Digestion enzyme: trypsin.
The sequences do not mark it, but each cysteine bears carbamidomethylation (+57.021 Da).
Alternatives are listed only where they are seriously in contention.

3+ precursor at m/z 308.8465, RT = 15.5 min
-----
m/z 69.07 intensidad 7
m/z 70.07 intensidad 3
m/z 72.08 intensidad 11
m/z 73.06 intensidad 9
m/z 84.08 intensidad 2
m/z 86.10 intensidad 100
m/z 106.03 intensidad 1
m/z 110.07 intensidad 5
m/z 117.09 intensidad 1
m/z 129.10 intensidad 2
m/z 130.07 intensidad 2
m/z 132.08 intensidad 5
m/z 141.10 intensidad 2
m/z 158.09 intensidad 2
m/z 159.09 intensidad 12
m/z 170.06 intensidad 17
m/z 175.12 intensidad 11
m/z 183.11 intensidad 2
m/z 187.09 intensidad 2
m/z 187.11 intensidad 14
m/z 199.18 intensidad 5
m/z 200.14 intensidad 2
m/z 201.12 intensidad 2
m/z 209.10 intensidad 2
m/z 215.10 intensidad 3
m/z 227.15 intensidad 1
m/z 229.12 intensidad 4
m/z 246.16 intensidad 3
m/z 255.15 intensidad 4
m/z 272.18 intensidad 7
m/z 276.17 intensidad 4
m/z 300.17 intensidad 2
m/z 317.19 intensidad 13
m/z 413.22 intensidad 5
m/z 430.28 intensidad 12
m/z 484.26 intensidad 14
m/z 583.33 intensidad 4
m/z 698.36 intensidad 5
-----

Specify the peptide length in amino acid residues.
8 residues.

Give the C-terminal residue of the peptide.
Arginine (R)

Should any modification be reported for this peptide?
No reportable modification.

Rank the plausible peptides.
IIDVAHTR [99%]

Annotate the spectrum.
mz,ion
86.10,immonium L/I
187.11,internal DV-CO
484.26,y(4)
175.12,y(1)
72.08,immonium V
413.22,y(3)
698.36,y(6)
199.18,a(2)
110.07,immonium H
276.17,y(2)
583.33,y(5)
229.12,internal ID
215.10,internal DV
201.12,internal ID-CO
158.09,y(1)-NH3
209.10,internal AH

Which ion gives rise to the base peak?
At m/z 86.10: immonium L/I, corresponding to the immonium ion of leucine or isoleucine.